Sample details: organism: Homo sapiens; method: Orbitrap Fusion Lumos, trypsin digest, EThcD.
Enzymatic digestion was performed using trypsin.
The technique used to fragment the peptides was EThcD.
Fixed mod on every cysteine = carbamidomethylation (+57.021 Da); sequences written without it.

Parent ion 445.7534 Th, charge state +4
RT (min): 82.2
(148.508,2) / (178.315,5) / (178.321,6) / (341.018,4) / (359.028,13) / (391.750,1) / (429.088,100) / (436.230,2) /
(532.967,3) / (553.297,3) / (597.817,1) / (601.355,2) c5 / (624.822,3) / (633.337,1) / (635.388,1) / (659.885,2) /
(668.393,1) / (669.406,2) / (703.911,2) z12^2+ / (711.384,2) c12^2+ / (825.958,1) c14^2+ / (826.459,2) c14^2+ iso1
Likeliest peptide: IDELIKPVFDAYTKK
Reliability: highly likely, 90%
Other possibilities: -
Mods: none
Precursor error: +1.5 ppm
Explained intensity: 6%
Bonds covered: 4 of 14
Neutral mass: 1778.984 Da
Order not fixed by the main ion series: I1-E3, K6-Y12, T13-K14